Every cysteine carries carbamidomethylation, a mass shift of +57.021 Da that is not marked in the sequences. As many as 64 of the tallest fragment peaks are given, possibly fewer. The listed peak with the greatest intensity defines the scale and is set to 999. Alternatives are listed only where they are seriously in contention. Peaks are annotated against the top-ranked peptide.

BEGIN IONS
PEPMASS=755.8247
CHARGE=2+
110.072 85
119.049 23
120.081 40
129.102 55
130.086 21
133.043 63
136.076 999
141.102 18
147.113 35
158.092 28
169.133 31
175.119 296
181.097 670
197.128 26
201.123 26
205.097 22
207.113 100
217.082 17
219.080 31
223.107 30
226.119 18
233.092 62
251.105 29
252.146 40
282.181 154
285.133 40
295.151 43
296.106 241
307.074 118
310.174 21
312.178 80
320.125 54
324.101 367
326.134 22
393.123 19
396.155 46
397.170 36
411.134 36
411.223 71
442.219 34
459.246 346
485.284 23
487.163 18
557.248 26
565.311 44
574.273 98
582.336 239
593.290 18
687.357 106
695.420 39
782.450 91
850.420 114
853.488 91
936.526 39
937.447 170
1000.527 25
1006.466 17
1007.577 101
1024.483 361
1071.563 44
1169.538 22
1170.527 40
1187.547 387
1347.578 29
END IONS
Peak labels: y1 +R (175.119), y2 +H (312.178), y3 +F (459.246), y4 +D (574.273), y5 +L (687.357), y6 +Y (850.420), y7 +S (937.447), y8 +S (1024.483), y9 +Y (1187.547), y10 +C (1347.578), b2 +YC (324.101), b3 +Y (487.163), y1-17 (158.092), y2-17 (295.151), y3-17 (442.219), y4-17 (557.248), y8-18 (1006.466), y9-18 (1169.538), y9-17 (1170.527), a2 (296.106), int. FH (285.133), int. CYS-18 (393.123), int. CYS (411.134), immonium H (110.072), immonium F (120.081), immonium C(cam) (133.043), immonium Y (136.076)
Top candidate: YCYSSYLDFHR, probability 99%
Mods: only the fixed ones
Calculated mass: 1509.6347 Da
Error: +0.1 ppm
Explained intensity: 62%
Cleavages seen: 10 of 10
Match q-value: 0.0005
Order not shown by the fragments: none

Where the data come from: Species listed for the study: Spodoptera frugiperda and Trichoplusia ni. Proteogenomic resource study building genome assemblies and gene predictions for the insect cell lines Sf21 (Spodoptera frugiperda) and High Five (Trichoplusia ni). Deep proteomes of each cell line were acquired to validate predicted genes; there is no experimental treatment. Sample details: strain: Sf21; material: cells; extract: tryptic peptides, high pH reversed-phase prefractionated; method: MaxQuant Andromeda peak list, HCD FTMS. The digesting enzyme was trypsin. Charge deconvolution was applied to those fragments whose charge was readable.